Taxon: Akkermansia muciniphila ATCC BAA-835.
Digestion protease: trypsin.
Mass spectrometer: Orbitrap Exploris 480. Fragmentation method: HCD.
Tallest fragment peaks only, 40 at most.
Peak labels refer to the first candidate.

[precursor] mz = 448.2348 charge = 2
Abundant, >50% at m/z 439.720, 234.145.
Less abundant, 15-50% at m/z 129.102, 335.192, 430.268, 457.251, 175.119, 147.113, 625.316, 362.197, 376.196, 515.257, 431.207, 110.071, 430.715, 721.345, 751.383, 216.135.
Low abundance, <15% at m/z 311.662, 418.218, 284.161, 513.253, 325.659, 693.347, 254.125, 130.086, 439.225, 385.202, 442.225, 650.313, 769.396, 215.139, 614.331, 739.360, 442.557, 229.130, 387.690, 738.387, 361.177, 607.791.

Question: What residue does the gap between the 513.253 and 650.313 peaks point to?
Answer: The gap comes to 137.060. The residue that fits is histidine (H), residue mass 137.059.

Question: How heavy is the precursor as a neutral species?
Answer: Neutral mass: 894.455 Da; formula: (m/z − 1.00728) × 2.

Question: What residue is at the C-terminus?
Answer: Residue: arginine (R).

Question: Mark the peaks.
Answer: {"175.119": "y1 +R", "625.316": "y6", "513.253": "b5", "650.313": "b6 +H", "325.659": "b6^2+", "721.345": "b7 +A", "361.177": "b7^2+", "229.130": "y2-17", "254.125": "b2-17", "439.225": "prec-18^2+", "439.720": "prec-17^2+", "110.071": "immonium H"}

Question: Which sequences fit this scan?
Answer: NRGNAHAR
Confidence: confident

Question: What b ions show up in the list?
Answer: b5, b6 and b7.

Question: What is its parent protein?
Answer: Putative ATP-binding protein (Amuc_0350, B2UMY3), residues 88 to 95.

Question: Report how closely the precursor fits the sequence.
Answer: By calculation the m/z is 448.2339, which means an error of +2.0 ppm.

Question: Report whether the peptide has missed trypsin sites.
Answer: Number missed: 1, directly after R2.